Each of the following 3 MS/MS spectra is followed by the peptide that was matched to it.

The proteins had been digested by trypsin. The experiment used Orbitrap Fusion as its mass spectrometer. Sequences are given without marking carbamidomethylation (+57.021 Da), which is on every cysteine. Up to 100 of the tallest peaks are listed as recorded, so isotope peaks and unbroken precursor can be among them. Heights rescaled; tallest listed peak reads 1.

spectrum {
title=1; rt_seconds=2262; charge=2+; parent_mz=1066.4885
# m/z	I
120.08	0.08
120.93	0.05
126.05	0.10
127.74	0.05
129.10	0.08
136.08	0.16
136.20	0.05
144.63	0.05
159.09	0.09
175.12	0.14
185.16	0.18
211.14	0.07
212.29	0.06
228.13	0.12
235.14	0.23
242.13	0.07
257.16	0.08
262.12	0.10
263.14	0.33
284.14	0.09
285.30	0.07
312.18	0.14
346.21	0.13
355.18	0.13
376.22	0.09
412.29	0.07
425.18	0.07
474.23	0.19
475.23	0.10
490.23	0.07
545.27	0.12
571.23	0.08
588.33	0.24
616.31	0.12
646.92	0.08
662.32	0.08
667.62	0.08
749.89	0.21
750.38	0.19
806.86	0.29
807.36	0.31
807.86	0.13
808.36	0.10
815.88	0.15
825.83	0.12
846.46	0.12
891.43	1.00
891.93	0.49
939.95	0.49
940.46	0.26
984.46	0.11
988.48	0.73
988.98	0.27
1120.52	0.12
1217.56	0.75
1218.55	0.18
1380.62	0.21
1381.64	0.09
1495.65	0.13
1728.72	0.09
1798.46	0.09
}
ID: YVINFDYPNSSEDYIHR
Certainty: confident, 99%
Other possibilities: none in contention
Mass error: -1.0 ppm
Ion assignments:
imm. F 120.08
imm. Y 136.08
y1+ 175.12
a2+ 235.14
b2+ 263.14
y2+ 312.18
b3+ 376.22
internal-INFD 490.23
y4+ 588.33
y10+ 1217.56
y10+ 13C 1218.55
y11+ 1380.62
y12+ 1495.65

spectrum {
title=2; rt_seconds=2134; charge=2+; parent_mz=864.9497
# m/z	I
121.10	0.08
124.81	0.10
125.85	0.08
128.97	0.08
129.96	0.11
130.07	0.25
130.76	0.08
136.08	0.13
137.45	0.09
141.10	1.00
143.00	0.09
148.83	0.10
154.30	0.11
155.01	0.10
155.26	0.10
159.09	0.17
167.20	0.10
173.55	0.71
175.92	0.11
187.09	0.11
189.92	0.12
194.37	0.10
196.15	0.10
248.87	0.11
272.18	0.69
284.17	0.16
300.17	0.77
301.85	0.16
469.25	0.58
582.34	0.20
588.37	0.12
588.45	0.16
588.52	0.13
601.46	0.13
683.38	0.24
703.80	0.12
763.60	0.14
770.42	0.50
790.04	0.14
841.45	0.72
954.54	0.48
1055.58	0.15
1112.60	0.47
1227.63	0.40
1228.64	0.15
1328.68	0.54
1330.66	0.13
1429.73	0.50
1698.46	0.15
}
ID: IWTTDGTLASTLGQHK
Certainty: confident, 99%
Other possibilities: none in contention
Mass error: +0.3 ppm
Ion assignments:
imm. W 159.09
a2+ 272.18
y2+ 284.17
b2+ 300.17
y4+ 469.25
y5+ 582.34
y6+ 683.38
y7+ 770.42
y8+ 841.45
y9+ 954.54
y10+ 1055.58
y11+ 1112.60
y12+ 1227.63
y12+ 13C 1228.64
y13+ 1328.68
y14+ 1429.73

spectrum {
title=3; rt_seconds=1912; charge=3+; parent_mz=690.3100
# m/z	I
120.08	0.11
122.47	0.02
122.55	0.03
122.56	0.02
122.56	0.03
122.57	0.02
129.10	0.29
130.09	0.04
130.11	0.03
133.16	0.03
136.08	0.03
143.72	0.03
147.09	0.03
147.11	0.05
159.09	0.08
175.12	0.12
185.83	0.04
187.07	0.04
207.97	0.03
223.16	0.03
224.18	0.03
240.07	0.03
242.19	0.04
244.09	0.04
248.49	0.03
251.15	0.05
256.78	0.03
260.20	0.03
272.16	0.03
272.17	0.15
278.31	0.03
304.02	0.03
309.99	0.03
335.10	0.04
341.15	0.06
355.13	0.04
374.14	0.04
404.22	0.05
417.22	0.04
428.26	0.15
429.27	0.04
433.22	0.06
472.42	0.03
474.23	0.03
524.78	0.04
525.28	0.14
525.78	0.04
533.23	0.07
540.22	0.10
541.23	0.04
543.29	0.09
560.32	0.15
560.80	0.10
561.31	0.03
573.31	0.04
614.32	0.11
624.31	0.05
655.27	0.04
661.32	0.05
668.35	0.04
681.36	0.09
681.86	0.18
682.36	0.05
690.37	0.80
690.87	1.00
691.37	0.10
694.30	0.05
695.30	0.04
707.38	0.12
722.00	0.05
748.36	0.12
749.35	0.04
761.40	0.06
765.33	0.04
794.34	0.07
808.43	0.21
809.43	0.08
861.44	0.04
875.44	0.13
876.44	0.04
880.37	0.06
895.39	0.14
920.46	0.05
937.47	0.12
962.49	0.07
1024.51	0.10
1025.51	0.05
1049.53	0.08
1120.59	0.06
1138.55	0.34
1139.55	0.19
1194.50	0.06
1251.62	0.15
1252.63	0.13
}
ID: HLCEPGADNAENFADGVPR
Certainty: confident, 99%
Other possibilities: none in contention
Mass error: +0.6 ppm
Ion assignments:
imm. F 120.08
y1+ 175.12
a2+ 223.16
internal-GAD 244.09
b2+ 251.15
y2+ 272.17
internal-PGAD 341.15
y4+ 428.26
y4+ 13C 429.27
y5-H2O+ 525.28
b10++ 533.23
b4+ 540.22
b4+ 13C 541.23
y5+ 543.29
y6+ 614.32
b6+ 694.30
b6+ 13C 695.30
y7+ 761.40
b7+ 765.33
y8+ 875.44
y8+ 13C 876.44
b8+ 880.37